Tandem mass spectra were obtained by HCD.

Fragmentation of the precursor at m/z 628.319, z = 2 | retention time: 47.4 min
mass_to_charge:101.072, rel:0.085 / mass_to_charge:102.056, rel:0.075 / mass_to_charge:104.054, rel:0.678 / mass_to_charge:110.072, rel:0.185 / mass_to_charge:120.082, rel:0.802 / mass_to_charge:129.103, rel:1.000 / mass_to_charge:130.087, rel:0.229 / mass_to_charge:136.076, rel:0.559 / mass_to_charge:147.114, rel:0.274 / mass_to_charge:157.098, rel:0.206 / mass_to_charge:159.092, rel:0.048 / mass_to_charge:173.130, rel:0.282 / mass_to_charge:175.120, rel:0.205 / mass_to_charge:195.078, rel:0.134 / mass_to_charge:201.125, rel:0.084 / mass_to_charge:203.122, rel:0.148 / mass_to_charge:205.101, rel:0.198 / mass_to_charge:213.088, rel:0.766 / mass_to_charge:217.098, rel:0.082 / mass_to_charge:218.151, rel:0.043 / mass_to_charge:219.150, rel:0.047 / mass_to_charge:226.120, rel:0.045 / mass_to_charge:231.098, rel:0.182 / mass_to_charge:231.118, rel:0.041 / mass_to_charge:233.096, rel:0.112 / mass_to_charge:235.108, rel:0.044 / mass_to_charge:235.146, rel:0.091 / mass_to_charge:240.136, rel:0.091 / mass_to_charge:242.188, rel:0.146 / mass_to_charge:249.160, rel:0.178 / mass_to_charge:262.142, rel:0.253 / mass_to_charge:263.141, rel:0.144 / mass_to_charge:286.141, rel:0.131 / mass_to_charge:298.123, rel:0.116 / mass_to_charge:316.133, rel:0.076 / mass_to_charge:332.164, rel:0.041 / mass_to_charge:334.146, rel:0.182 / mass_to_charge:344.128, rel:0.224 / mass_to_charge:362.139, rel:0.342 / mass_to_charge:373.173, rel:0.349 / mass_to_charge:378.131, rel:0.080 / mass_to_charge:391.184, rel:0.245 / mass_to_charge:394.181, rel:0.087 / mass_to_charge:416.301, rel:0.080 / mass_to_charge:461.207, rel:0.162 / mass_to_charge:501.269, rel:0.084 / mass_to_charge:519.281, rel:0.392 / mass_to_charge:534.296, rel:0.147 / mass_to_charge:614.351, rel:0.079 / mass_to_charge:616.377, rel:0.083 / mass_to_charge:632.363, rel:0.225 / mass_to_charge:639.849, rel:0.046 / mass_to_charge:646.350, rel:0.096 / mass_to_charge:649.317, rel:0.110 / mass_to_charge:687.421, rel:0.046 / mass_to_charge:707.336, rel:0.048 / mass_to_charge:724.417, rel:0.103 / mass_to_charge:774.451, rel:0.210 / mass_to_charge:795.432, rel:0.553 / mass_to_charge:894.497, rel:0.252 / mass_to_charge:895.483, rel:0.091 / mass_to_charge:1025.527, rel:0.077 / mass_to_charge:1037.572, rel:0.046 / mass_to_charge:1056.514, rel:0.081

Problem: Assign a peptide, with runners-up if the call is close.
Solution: {"[Acetyl]-STMVYIKEDK": "99%"}

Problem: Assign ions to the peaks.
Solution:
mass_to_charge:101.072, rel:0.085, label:? / mass_to_charge:102.056, rel:0.075, label:a1 / mass_to_charge:104.054, rel:0.678, label:immonium M / mass_to_charge:110.072, rel:0.185, label:? / mass_to_charge:120.082, rel:0.802, label:? / mass_to_charge:129.103, rel:1.000, label:y1-H2O / mass_to_charge:130.087, rel:0.229, label:y1-NH3 / mass_to_charge:136.076, rel:0.559, label:immonium Y / mass_to_charge:147.114, rel:0.274, label:y1 / mass_to_charge:157.098, rel:0.206, label:? / mass_to_charge:159.092, rel:0.048, label:? / mass_to_charge:173.130, rel:0.282, label:? / mass_to_charge:175.120, rel:0.205, label:? / mass_to_charge:195.078, rel:0.134, label:? / mass_to_charge:201.125, rel:0.084, label:? / mass_to_charge:203.122, rel:0.148, label:int. MV-CO / mass_to_charge:205.101, rel:0.198, label:int. TM-CO / mass_to_charge:213.088, rel:0.766, label:b2-H2O / mass_to_charge:217.098, rel:0.082, label:? / mass_to_charge:218.151, rel:0.043, label:? / mass_to_charge:219.150, rel:0.047, label:? / mass_to_charge:226.120, rel:0.045, label:? / mass_to_charge:231.098, rel:0.182, label:b2 / mass_to_charge:231.118, rel:0.041, label:int. MV / mass_to_charge:233.096, rel:0.112, label:int. TM / mass_to_charge:235.108, rel:0.044, label:? / mass_to_charge:235.146, rel:0.091, label:int. VY-CO / mass_to_charge:240.136, rel:0.091, label:? / mass_to_charge:242.188, rel:0.146, label:int. IK / mass_to_charge:249.160, rel:0.178, label:? / mass_to_charge:262.142, rel:0.253, label:y2 / mass_to_charge:263.141, rel:0.144, label:int. VY / mass_to_charge:286.141, rel:0.131, label:? / mass_to_charge:298.123, rel:0.116, label:? / mass_to_charge:316.133, rel:0.076, label:? / mass_to_charge:332.164, rel:0.041, label:int. TMV / mass_to_charge:334.146, rel:0.182, label:a3 / mass_to_charge:344.128, rel:0.224, label:b3-H2O / mass_to_charge:362.139, rel:0.342, label:b3 / mass_to_charge:373.173, rel:0.349, label:y3-H2O / mass_to_charge:378.131, rel:0.080, label:? / mass_to_charge:391.184, rel:0.245, label:y3 / mass_to_charge:394.181, rel:0.087, label:int. MVY / mass_to_charge:416.301, rel:0.080, label:? / mass_to_charge:461.207, rel:0.162, label:b4 / mass_to_charge:501.269, rel:0.084, label:y4-H2O / mass_to_charge:519.281, rel:0.392, label:y4 / mass_to_charge:534.296, rel:0.147, label:int. YIKE / mass_to_charge:614.351, rel:0.079, label:y5-H2O / mass_to_charge:616.377, rel:0.083, label:? / mass_to_charge:632.363, rel:0.225, label:y5 / mass_to_charge:639.849, rel:0.046, label:? / mass_to_charge:646.350, rel:0.096, label:? / mass_to_charge:649.317, rel:0.110, label:? / mass_to_charge:687.421, rel:0.046, label:? / mass_to_charge:707.336, rel:0.048, label:? / mass_to_charge:724.417, rel:0.103, label:? / mass_to_charge:774.451, rel:0.210, label:? / mass_to_charge:795.432, rel:0.553, label:y6 / mass_to_charge:894.497, rel:0.252, label:y7 / mass_to_charge:895.483, rel:0.091, label:? / mass_to_charge:1025.527, rel:0.077, label:y8 / mass_to_charge:1037.572, rel:0.046, label:? / mass_to_charge:1056.514, rel:0.081, label:?

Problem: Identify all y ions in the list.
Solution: y1, y2, y3, y4, y5, y6, y7 and y8.